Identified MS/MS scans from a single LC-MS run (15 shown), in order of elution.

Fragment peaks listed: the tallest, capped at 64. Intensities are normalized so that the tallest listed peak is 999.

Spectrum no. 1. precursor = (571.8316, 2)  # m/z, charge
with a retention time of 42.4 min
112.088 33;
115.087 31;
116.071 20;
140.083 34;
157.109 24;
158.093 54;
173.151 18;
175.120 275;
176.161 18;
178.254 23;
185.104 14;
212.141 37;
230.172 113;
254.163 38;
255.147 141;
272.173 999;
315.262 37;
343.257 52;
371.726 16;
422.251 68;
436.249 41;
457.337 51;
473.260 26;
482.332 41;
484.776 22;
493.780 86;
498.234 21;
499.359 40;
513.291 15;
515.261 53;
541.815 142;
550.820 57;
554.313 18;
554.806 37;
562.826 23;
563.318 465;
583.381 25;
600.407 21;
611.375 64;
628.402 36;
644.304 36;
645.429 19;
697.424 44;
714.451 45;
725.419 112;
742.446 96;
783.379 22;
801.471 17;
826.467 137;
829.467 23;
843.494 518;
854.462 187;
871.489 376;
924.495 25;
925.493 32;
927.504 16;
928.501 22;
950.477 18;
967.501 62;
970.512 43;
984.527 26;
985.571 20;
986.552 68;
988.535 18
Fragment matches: 272.173 (y(2)), 843.494 (a(5)), 563.318 (prec-NH3^2+), 871.489 (b(5)), 175.120 (y(1)), 854.462 (b(5)-NH3), 255.147 (y(2)-NH3), 230.172 (tag ion), 725.419 (b(4)-NH3), 742.446 (b(4)), 611.375 (b(3)-NH3), 158.093 (y(1)-NH3), 515.261 (y(4)), 343.257 (b(1)), 714.451 (a(4)), 482.332 (b(2)-NH3), 436.249 (b(5)^2+), 499.359 (b(2)), 254.163 (y(2)-H2O), 315.262 (a(1)), 644.304 (y(5)), 628.402 (b(3)), 112.088 (imm(R-NH3)), 157.109 (y(1)-H2O), 562.826 (prec-H2O^2+), 484.776 (b(6)^2+), 783.379 (y(6)-NH3), 600.407 (a(3)), 498.234 (y(4)-NH3), 371.726 (b(4)^2+)
Assignment: [TMT6plex]-IRENEPR (high)
Chemical formula: C45[13C]4H84N15[15N]O15 | Neutral mass: 1141.649 Da

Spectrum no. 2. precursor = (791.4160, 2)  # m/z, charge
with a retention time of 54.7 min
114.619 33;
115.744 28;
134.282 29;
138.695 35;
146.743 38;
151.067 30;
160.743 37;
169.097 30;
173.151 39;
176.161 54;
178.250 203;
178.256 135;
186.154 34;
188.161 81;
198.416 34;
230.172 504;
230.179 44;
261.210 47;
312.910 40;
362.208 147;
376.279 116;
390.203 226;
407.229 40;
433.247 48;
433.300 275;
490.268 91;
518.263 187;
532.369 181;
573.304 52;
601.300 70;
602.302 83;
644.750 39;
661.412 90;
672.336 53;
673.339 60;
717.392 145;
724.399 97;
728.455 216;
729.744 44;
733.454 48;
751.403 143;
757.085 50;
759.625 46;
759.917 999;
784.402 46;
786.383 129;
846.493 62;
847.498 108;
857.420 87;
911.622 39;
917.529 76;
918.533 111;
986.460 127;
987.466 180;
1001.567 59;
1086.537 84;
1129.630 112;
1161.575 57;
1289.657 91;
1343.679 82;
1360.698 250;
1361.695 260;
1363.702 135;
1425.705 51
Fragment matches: 230.172 (tag ion), 433.300 (y(2)), 390.203 (b(1)), 518.263 (b(2)), 532.369 (y(3)), 362.208 (a(1)), 786.383 (b(5)-CH4SO), 986.460 (b(7)-CH4SO), 376.279 (y(1)), 490.268 (a(2)), 661.412 (y(4)), 857.420 (b(6)-CH4SO), 917.529 (y(7)), 601.300 (b(3)-CH4SO), 846.493 (y(6)), 672.336 (b(4)-CH4SO)
Assignment: [TMT6plex]-C[Carbamidomethyl]QM[Oxidation]ANAEVGK[TMT6plex] (high)
Chemical formula: C59[13C]8H114N16[15N]2O21S2 | Neutral mass: 1580.817 Da

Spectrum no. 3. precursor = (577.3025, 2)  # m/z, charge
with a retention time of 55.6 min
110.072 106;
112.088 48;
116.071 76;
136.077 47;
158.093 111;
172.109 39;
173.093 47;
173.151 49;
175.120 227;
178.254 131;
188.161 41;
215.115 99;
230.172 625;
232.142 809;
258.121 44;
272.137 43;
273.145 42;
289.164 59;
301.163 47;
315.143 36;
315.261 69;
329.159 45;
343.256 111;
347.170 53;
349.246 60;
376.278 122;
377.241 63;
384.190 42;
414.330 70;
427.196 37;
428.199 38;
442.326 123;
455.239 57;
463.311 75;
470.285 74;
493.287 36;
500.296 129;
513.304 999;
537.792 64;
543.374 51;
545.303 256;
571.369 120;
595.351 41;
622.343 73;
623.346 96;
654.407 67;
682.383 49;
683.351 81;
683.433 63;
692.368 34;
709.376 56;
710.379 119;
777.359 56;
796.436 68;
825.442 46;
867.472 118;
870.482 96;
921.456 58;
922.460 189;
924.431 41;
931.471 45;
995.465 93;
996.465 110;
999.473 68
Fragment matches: 232.142 (y(2)), 230.172 (tag ion), 545.303 (prec-CH4SO^2+), 175.120 (y(1)), 922.460 (b(6)), 442.326 (b(2)), 571.369 (b(3)), 343.256 (b(1)), 158.093 (y(1)-NH3), 215.115 (y(2)-NH3), 414.330 (a(2)), 315.261 (a(1)), 654.407 (b(4)-CH4SO), 289.164 (y(3)), 543.374 (a(3)), 112.088 (imm(R-NH3)), 272.137 (y(3)-NH3)
Assignment: [TMT6plex]-LVEM[Oxidation]M[Oxidation]GGR (high)
Chemical formula: C44[13C]4H85N12[15N]O15S2 | Neutral mass: 1152.590 Da
Looks chimeric with: [TMT6plex]-FSGTSPDGR [z=2] - 347.170 (y(3)), 622.343 (b(4)), 709.376 (b(5)), 921.456 (b(7))

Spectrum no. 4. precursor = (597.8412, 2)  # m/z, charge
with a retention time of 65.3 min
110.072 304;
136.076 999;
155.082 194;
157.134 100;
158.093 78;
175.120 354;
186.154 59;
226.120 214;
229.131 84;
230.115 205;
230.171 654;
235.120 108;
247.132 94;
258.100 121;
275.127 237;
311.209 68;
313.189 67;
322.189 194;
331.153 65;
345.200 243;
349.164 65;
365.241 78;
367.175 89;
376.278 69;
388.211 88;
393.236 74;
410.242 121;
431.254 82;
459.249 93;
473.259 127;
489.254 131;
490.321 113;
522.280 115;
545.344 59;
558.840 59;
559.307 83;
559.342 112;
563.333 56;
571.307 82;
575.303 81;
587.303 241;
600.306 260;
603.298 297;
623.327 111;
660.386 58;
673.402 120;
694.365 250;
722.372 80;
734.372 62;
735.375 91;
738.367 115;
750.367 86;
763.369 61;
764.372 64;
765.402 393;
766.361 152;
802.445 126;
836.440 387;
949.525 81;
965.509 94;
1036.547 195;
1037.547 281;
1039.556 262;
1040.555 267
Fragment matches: 136.076 (imm(Y)), 230.171 (tag ion), 765.402 (b(5)), 836.440 (b(6)), 175.120 (y(1)), 694.365 (b(4)), 802.445 (y(8)), 673.402 (y(7)), 522.280 (b(2)), 623.327 (b(3)), 229.131 (y(2)-NH3), 949.525 (b(7)), 365.241 (a(1)), 158.093 (y(1)-NH3), 393.236 (b(1))
Assignment: [TMT6plex]-YETAAAIAR (high)
Chemical formula: C50[13C]4H88N13[15N]O16 | Neutral mass: 1193.668 Da

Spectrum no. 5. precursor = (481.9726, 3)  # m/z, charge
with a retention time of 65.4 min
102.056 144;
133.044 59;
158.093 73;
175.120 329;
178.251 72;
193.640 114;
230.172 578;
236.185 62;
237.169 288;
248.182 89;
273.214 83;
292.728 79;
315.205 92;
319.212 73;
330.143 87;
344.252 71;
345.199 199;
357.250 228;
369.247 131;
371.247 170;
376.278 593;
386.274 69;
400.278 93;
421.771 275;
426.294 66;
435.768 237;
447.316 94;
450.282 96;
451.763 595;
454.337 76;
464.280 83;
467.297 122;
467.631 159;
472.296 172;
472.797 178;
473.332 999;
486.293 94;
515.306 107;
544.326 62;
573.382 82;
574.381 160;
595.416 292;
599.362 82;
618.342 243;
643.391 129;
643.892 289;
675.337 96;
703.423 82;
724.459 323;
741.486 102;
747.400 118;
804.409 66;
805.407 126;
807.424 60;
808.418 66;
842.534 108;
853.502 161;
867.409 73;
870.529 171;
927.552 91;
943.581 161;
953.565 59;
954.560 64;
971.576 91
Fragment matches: 473.332 (y(2)), 376.278 (y(1)), 230.172 (tag ion), 724.459 (b(4)-NH3), 595.416 (b(3)-NH3), 237.169 (y(2)^2+), 435.768 (b(5)^2+), 870.529 (b(5)), 371.247 (b(4)^2+), 853.502 (b(5)-NH3), 943.581 (a(6)), 574.381 (y(3)), 102.056 (imm(E)), 193.640 (b(1)^2+), 842.534 (a(5)), 741.486 (b(4)), 486.293 (b(6)^2+), 971.576 (b(6)), 703.423 (y(4)), 386.274 (b(1)), 954.560 (b(6)-NH3), 953.565 (b(6)-H2O)
Assignment: [TMT6plex]-RILEETPK[TMT6plex] (high)
Chemical formula: C59[13C]8H116N14[15N]2O18 | Neutral mass: 1442.896 Da

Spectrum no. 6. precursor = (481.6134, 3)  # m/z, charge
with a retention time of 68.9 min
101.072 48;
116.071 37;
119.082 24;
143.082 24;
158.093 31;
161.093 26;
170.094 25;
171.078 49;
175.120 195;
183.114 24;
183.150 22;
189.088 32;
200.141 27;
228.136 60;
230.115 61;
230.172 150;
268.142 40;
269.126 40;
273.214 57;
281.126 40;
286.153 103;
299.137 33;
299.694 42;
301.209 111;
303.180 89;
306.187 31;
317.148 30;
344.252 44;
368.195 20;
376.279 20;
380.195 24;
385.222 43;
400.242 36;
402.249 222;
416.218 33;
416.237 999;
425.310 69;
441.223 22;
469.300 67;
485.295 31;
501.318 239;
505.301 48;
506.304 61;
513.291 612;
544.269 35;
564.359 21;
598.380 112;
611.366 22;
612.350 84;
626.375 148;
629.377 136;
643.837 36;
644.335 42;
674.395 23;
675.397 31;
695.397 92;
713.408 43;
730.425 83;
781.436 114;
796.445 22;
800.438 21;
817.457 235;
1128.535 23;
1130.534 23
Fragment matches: 416.237 (b(2)), 513.291 (b(3)), 501.318 (y(4)), 817.457 (y(7)), 402.249 (y(3)), 175.120 (y(1)), 230.172 (tag ion), 626.375 (b(4)), 629.377 (y(5)), 598.380 (a(4)), 301.209 (b(1)), 286.153 (y(2)-NH3), 695.397 (b(5)-H2O), 303.180 (y(2)), 612.350 (y(5)-NH3), 730.425 (y(6)), 230.115 (int(TQ)), 228.136 (int(QV)), 273.214 (a(1)), 171.078 (int(ST-H2O)), 505.301 (y(9)-H2O^2+), 101.072 (imm(Q)), 713.408 (b(5)), 385.222 (y(3)-NH3), 299.137 (int(STQ-H2O)), 416.218 (int(STQV)), 189.088 (int(ST)), 158.093 (y(1)-NH3), 485.295 (a(3)), 317.148 (int(STQ)), 200.141 (int(QV-CO)), 161.093 (int(ST-CO)), 796.445 (b(6)-H2O), 800.438 (y(7)-NH3)
Assignment: [TMT6plex]-ADPISTQVVQR (high)
Chemical formula: C59[13C]4H108N17[15N]O20 | Neutral mass: 1441.818 Da

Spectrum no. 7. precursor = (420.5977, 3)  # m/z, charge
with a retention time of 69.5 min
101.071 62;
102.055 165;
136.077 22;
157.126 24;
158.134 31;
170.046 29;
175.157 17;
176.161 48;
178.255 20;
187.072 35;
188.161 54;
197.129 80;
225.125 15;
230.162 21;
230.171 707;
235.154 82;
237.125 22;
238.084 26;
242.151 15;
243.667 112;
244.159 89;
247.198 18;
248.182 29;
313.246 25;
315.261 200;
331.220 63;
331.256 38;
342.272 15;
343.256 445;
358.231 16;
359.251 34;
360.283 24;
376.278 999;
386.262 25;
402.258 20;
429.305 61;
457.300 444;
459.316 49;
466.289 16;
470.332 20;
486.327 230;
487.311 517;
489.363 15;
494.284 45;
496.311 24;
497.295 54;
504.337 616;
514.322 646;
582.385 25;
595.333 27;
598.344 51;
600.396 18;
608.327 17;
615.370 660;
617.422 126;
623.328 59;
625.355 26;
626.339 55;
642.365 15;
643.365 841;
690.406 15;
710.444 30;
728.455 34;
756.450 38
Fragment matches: 376.278 (y(1)), 643.365 (b(4)), 230.171 (tag ion), 615.370 (a(4)), 514.322 (b(3)), 504.337 (y(2)), 487.311 (y(2)-NH3), 343.256 (b(1)), 457.300 (b(2)), 486.327 (a(3)), 315.261 (a(1)), 102.055 (imm(E)), 617.422 (y(3)), 244.159 (y(2)-NH3^2+), 101.071 (imm(Q)), 429.305 (a(2)), 626.339 (b(4)-NH3), 497.295 (b(3)-NH3), 756.450 (b(5)), 187.072 (int(GE)), 359.251 (y(1)-NH3), 728.455 (y(4)-H2O), 625.355 (b(4)-H2O), 496.311 (b(3)-H2O), 600.396 (y(3)-NH3), 242.151 (int(LQ))
Assignment: [TMT6plex]-INGELQK[TMT6plex] (high)
Chemical formula: C50[13C]8H100N12[15N]2O16 | Neutral mass: 1258.771 Da

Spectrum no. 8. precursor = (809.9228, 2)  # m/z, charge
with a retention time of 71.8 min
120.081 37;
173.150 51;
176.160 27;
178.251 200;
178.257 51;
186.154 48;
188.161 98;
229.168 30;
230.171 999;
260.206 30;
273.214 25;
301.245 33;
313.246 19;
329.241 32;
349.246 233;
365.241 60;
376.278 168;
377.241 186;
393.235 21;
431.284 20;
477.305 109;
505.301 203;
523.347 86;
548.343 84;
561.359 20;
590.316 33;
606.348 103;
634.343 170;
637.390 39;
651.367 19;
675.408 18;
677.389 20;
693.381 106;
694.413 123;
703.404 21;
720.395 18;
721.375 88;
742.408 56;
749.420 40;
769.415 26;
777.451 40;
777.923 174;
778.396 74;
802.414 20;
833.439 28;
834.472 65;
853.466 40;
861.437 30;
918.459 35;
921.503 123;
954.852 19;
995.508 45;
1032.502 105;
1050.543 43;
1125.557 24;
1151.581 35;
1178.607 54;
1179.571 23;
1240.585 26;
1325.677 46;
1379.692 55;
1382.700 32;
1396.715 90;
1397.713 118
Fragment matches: 230.171 (tag ion), 349.246 (a(1)), 505.301 (b(2)), 377.241 (b(1)), 777.923 (prec-CH4SO^2+), 634.343 (b(3)), 376.278 (y(1)), 694.413 (y(4)), 921.503 (y(7)-CH4SO), 477.305 (a(2)), 693.381 (a(4)), 1032.502 (b(8)-CH4SO), 606.348 (a(3)), 721.375 (b(4)), 523.347 (y(2)), 778.396 (b(5)), 834.472 (y(6)-CH4SO), 1178.607 (y(9)-CH4SO), 1050.543 (y(8)-CH4SO), 777.451 (y(5)-CH4SO), 637.390 (y(3)), 120.081 (imm(F)), 918.459 (b(7)-CH4SO), 861.437 (b(6)-CH4SO), 1179.571 (b(9)-CH4SO), 677.389 (y(4)-NH3)
Assignment: [TMT6plex]-FQESGM[Oxidation]GNFK[TMT6plex] (high)
Chemical formula: C66[13C]8H113N15[15N]2O21S | Neutral mass: 1617.831 Da

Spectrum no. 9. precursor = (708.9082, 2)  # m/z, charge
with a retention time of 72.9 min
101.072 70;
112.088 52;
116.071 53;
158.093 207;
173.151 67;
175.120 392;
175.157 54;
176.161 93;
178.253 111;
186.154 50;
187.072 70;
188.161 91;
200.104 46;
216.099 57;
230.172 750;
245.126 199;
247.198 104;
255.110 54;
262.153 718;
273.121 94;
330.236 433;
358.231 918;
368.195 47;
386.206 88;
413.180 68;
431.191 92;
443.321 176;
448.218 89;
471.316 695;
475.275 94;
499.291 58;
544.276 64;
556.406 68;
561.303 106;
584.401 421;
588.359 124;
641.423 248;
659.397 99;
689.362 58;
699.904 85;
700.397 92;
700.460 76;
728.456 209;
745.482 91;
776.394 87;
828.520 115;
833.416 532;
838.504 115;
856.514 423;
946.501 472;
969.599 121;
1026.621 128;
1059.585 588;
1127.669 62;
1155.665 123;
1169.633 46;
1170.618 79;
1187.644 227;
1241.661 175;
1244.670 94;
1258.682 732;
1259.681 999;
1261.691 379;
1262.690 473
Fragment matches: 358.231 (b(1)), 230.172 (tag ion), 262.153 (y(2)), 471.316 (b(2)), 1059.585 (y(10)), 833.416 (y(8)), 946.501 (y(9)), 330.236 (a(1)), 856.514 (b(6)), 584.401 (b(3)), 175.120 (y(1)), 641.423 (b(4)), 728.456 (b(5)), 158.093 (y(1)-NH3), 245.126 (y(2)-NH3), 443.321 (a(2)), 1026.621 (b(8)), 1155.665 (b(9)), 969.599 (b(7)), 828.520 (a(6)), 838.504 (b(6)-H2O), 561.303 (y(5)), 273.121 (int(GSQ)), 700.397 (prec-NH3^2+), 431.191 (y(4)-NH3), 448.218 (y(4)), 386.206 (int(IGSQ)), 776.394 (y(7)), 699.904 (prec-H2O^2+), 700.460 (a(5)), 101.072 (imm(Q)), 187.072 (int(GE)), 556.406 (a(3)), 544.276 (y(5)-NH3), 1127.669 (a(9)), 689.362 (y(6)), 216.099 (int(SQ)), 255.110 (int(GSQ-H2O)), 112.088 (imm(R-NH3))
Assignment: [TMT6plex]-QLIGSQLGESR (high)
Chemical formula: C57[13C]4H106N17[15N]O20 | Neutral mass: 1415.802 Da

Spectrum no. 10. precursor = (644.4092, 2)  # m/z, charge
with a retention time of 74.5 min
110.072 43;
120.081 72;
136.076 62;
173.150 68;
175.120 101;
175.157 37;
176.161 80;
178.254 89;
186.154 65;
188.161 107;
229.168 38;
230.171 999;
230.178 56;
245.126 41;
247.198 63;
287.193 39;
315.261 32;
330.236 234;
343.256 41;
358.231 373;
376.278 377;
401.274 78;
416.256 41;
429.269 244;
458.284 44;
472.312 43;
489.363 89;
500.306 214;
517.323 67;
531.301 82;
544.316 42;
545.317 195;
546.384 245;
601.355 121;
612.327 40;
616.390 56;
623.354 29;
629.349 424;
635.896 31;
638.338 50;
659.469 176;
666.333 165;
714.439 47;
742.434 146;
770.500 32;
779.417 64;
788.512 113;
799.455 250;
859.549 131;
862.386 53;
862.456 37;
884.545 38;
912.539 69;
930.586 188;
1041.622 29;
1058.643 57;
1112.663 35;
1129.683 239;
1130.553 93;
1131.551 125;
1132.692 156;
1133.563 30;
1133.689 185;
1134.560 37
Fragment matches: 230.171 (tag ion), 629.349 (b(4)), 376.278 (y(1)), 358.231 (b(1)), 799.455 (b(6)), 546.384 (y(3)), 429.269 (b(2)), 330.236 (y(4)^2+), 500.306 (b(3)), 930.586 (y(7)), 659.469 (y(4)), 742.434 (b(5)), 859.549 (y(6)), 601.355 (a(4)), 788.512 (y(5)), 489.363 (y(2)), 401.274 (a(2)), 912.539 (b(7)), 714.439 (a(5)), 472.312 (a(3)), 612.327 (b(4)-NH3), 884.545 (a(7)), 770.500 (y(5)-H2O), 635.896 (prec-NH3^2+)
Assignment: [TMT6plex]-QAAELGLK[TMT6plex] (high)
Chemical formula: C52[13C]8H104N12[15N]2O16 | Neutral mass: 1286.804 Da

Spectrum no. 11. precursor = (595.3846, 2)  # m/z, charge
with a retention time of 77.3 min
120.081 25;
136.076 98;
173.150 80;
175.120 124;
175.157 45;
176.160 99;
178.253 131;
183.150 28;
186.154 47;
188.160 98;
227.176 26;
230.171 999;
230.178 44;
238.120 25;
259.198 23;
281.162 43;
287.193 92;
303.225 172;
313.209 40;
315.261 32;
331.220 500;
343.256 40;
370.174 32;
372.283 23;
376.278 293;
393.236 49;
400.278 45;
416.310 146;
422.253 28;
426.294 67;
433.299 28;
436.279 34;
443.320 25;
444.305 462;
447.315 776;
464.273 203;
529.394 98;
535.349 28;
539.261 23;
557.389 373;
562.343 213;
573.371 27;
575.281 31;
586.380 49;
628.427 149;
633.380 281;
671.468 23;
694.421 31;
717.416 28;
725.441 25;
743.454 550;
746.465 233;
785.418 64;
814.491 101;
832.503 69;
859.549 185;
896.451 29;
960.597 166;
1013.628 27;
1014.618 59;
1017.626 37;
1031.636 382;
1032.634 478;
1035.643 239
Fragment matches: 230.171 (tag ion), 447.315 (y(2)), 743.454 (b(5)), 331.220 (b(1)), 444.305 (b(2)), 557.389 (b(3)), 376.278 (y(1)), 633.380 (y(4)), 746.465 (y(5)), 562.343 (y(3)), 859.549 (y(6)), 303.225 (a(1)), 628.427 (b(4)), 416.310 (a(2)), 814.491 (b(6)), 529.394 (a(3)), 426.294 (b(2)-H2O), 586.380 (prec-H2O^2+), 227.176 (int(LL)), 725.441 (b(5)-H2O)
Assignment: [TMT6plex]-TLLADAK[TMT6plex] (high)
Chemical formula: C48[13C]8H98N10[15N]2O15 | Neutral mass: 1188.755 Da

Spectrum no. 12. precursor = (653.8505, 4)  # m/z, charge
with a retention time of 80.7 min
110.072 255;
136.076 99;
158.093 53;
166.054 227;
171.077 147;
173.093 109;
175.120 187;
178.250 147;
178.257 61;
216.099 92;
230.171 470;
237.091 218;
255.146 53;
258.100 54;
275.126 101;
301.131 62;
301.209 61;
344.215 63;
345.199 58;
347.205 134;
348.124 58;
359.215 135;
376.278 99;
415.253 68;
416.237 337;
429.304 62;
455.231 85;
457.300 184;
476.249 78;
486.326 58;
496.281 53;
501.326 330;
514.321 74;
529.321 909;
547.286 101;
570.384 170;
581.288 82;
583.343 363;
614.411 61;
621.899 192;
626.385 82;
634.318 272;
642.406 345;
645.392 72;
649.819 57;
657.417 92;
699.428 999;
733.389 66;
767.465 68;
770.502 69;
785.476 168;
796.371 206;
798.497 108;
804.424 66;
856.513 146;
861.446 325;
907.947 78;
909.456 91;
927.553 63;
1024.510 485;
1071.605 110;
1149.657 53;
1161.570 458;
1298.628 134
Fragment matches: 699.428 (b(5)), 529.321 (b(3)), 1024.510 (y(10)), 230.171 (tag ion), 1161.570 (y(11)), 642.406 (b(4)), 416.237 (b(2)), 501.326 (a(3)), 861.446 (y(9)), 634.318 (y(6)), 110.072 (imm(H)), 175.120 (y(1)), 359.215 (b(1)), 1298.628 (y(12)), 347.205 (y(3)), 173.093 (int(TA)), 798.497 (b(6)), 275.126 (int(HH)), 547.286 (y(5)), 136.076 (imm(Y)), 216.099 (int(SQ)), 581.288 (y(11)^2+), 476.249 (y(4)), 907.947 (y(17)^2+), 770.502 (a(6)), 804.424 (y(8)), 733.389 (y(7)), 301.131 (int(HY)), 614.411 (a(4)), 649.819 (y(12)^2+), 158.093 (y(1)-NH3)
Assignment: [TMT6plex]-EGLLGVSSQTLHHYGAVSAETAR (high)
Chemical formula: C110[13C]4H183N32[15N]O37 | Neutral mass: 2611.373 Da

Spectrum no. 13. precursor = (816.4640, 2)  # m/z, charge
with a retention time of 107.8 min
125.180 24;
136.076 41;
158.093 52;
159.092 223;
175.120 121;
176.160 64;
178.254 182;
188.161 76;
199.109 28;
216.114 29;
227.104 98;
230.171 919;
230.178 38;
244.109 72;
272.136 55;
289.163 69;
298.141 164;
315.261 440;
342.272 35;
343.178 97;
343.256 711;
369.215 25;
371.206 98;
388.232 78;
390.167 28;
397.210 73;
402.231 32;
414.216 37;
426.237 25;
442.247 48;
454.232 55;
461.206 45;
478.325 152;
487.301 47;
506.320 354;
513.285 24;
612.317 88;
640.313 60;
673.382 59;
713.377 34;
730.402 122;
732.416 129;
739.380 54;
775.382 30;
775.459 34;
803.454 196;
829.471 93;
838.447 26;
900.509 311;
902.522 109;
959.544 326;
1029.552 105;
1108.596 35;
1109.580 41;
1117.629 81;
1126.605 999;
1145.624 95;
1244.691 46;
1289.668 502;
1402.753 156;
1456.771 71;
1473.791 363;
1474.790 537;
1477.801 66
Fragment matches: 1126.605 (y(11)), 230.171 (tag ion), 343.256 (b(1)), 1289.668 (y(12)), 315.261 (a(1)), 506.320 (b(2)), 959.544 (b(7)), 900.509 (y(9)), 159.092 (imm(W)), 803.454 (b(5)), 298.141 (int(PEA)), 478.325 (a(2)), 732.416 (b(4)), 730.402 (y(7)), 175.120 (y(1)), 902.522 (b(6)), 1029.552 (y(10)), 371.206 (y(4)-NH3), 227.104 (int(PE)), 343.178 (int(VGW)), 1145.624 (b(8)), 829.471 (y(8)), 1117.629 (a(8)), 388.232 (y(4)), 397.210 (int(PEAV)), 244.109 (int(GW)), 289.163 (y(3)), 640.313 (int(PEAVGW)), 673.382 (y(6)), 272.136 (y(3)-NH3), 454.232 (int(PEAVG)), 158.093 (y(1)-NH3), 442.247 (y(9)-NH3^2+), 487.301 (y(5)), 1244.691 (b(9)), 461.206 (int(YPEA)), 136.076 (imm(Y)), 1109.580 (y(11)-NH3), 414.216 (int(AVGW)), 1108.596 (y(11)-H2O), 775.459 (a(5)), 713.377 (y(7)-NH3), 216.114 (int(GW-CO)), 199.109 (int(PE-CO)), 390.167 (int(YPE))
Assignment: [TMT6plex]-LYPEAVGWVVGGR (high)
Chemical formula: C74[13C]4H119N18[15N]O19 | Neutral mass: 1630.913 Da

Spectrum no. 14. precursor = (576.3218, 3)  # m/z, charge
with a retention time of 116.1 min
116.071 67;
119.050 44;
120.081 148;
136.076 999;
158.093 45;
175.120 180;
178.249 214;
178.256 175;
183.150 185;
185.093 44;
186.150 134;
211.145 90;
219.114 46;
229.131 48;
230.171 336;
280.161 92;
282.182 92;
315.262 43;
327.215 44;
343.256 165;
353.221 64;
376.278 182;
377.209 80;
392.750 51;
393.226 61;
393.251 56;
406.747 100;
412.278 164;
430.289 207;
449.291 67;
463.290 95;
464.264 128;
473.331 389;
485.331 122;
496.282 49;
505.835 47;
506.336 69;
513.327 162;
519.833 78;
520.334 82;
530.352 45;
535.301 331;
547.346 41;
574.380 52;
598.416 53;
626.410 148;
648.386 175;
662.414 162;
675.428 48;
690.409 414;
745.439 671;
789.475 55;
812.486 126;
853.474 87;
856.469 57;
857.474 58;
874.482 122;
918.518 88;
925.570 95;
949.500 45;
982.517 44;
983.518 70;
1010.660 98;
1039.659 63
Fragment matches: 136.076 (imm(Y)), 745.439 (y(7)), 690.409 (b(4)), 230.171 (tag ion), 535.301 (y(5)), 430.289 (b(2)), 183.150 (int(PL-CO)), 175.120 (y(1)), 648.386 (y(6)), 343.256 (b(1)), 412.278 (b(2)-H2O), 662.414 (a(4)), 513.327 (b(3)-CH4SO), 626.410 (b(4)-CH4SO), 120.081 (imm(F)), 464.264 (y(4)), 874.482 (y(8)), 282.182 (int(PLA)), 211.145 (int(PL)), 918.518 (b(6)-CH4SO), 853.474 (b(5)), 353.221 (int(PLAA)), 393.226 (y(3)), 857.474 (y(8)-H2O iso1), 856.469 (y(8)-H2O), 789.475 (b(5)-CH4SO), 229.131 (y(2)-NH3), 219.114 (int(AF)), 158.093 (y(1)-NH3), 982.517 (b(6)), 315.262 (a(1))
Assignment: [TMT6plex]-LSM[Oxidation]LYEPLAAFAR (high)
Chemical formula: C77[13C]4H128N17[15N]O21S | Neutral mass: 1725.944 Da

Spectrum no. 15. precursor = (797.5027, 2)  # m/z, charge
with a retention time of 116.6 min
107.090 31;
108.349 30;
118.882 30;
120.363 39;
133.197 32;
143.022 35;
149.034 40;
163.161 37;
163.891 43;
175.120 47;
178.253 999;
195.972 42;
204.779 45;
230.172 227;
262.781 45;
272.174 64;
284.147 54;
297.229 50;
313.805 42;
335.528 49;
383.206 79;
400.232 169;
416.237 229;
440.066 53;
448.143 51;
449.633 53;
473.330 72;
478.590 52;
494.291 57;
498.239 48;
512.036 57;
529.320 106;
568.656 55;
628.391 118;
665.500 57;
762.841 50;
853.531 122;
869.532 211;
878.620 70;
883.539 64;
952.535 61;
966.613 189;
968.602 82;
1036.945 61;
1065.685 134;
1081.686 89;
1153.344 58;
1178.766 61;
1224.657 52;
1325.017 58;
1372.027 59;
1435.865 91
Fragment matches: 416.237 (b(2)), 230.172 (tag ion), 869.532 (b(7)), 966.613 (y(10)), 400.232 (y(4)), 1065.685 (y(11)), 853.531 (y(9)), 628.391 (b(4)), 529.320 (b(3)), 1081.686 (b(9)), 968.602 (b(8)), 383.206 (y(4)-NH3), 1178.766 (y(12)), 175.120 (y(1))
Assignment: [TMT6plex]-ADLVIGAVLIPGAR (high)
Chemical formula: C70[13C]4H129N18[15N]O19 | Neutral mass: 1592.991 Da

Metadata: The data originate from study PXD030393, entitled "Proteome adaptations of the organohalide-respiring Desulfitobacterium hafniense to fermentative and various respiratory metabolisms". Sample: Desulfitobacterium hafniense DCB-2. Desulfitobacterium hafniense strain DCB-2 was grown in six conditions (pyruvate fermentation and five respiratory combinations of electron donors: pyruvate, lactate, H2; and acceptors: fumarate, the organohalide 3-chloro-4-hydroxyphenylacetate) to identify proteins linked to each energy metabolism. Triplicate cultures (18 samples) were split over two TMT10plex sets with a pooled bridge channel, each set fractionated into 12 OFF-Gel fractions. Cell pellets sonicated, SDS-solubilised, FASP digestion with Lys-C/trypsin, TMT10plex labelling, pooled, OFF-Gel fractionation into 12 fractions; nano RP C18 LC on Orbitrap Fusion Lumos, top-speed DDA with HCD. The proteins were cleaved with trypsin. The instrument in this experiment was Orbitrap Fusion Lumos; ions were fragmented by HCD.